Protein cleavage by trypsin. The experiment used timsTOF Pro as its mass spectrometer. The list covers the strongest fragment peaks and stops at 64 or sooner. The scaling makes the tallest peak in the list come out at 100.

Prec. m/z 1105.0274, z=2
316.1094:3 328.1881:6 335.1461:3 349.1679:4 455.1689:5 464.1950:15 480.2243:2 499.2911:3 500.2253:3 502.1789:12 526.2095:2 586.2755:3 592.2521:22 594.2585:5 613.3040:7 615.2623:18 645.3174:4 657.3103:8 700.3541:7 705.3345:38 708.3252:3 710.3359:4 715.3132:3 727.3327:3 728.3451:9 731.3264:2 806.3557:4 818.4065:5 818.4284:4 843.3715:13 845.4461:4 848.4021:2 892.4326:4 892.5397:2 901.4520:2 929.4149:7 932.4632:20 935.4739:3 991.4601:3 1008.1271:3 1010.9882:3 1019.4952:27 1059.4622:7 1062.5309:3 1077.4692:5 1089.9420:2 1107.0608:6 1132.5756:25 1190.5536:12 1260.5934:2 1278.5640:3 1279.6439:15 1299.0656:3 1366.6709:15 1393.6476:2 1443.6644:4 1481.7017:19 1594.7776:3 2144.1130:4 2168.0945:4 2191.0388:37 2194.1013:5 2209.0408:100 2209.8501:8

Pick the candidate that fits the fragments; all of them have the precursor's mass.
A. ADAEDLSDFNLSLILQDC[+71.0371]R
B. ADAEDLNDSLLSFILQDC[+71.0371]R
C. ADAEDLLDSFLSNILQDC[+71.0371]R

Candidate C. Count the b and y ions that match: 9 for A, 8 for B and 18 for C.

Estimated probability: 0.99
Ion assignments: 349.1679 -> y2, 464.1950 -> y3, 502.1789 -> b5, 592.2521 -> y4, 615.2623 -> b6, 700.3541 -> a7, 705.3345 -> y5, 710.3359 -> b7-H2O, 728.3451 -> b7, 818.4284 -> y6, 843.3715 -> b8, 845.4461 -> y14-H2O++, 932.4632 -> y7, 1019.4952 -> y8, 1059.4622 -> b10-H2O, 1077.4692 -> b10, 1132.5756 -> y9, 1190.5536 -> b11, 1279.6439 -> y10, 1366.6709 -> y11, 1481.7017 -> y12, 1594.7776 -> y13, 2209.0408 -> prec